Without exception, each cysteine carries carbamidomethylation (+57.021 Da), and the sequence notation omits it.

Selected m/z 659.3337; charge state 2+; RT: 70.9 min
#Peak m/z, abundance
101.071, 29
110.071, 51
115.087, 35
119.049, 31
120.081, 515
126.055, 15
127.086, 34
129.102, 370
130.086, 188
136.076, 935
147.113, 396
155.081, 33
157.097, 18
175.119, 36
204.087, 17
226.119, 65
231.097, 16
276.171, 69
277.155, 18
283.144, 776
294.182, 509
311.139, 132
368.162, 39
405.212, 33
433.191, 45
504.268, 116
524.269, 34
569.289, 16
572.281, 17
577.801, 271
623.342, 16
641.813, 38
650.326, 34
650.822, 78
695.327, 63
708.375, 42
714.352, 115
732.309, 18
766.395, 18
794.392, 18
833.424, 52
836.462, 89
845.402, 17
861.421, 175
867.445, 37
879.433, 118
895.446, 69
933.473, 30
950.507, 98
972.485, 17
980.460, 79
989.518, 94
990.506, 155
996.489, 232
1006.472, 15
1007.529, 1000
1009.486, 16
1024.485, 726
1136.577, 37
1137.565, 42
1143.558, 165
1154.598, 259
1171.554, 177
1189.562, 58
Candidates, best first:
* YFGNGRVTEFK	near certain, 99%
Formula: C61H88N16O17; Observed mass: 1316.653 Da; Residues whose order the peaks leave open: G5-R6
Peak annotations: 120.081 = Imm-F; 129.102 = y1-H2O; 130.086 = y1-NH3; 136.076 = Imm-Y; 147.113 = y1; 231.097 = int TE; 276.171 = y2-H2O; 277.155 = y2-NH3; 283.144 = a2; 294.182 = y2; 311.139 = b2; 368.162 = b3; 405.212 = y3-H2O; 504.268 = y9 2+; 524.269 = y4; 569.289 = y10-NH3 2+; 577.801 = y10 2+; 623.342 = y5; 650.326 = p-H2O 2+; 650.822 = p-NH3 2+; 695.327 = b6; 766.395 = a7; 794.392 = b7; 836.462 = y7; 867.445 = a8; 895.446 = b8; 933.473 = y8-NH3; 950.507 = y8; 989.518 = y9-H2O; 990.506 = y9-NH3; 996.489 = a9; 1006.472 = b9-H2O; 1007.529 = y9; 1024.485 = b9; 1136.577 = y10-H2O; 1137.565 = y10-NH3; 1143.558 = a10; 1154.598 = y10; 1171.554 = b10

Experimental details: Biological source: Homo sapiens. Sample details: material: stimulated saliva; extract: LysC and trypsin digest; method: nano-LC C18 reversed phase, Q Exactive HF, top12 DDA HCD. The spectra were recorded with HCD fragmentation.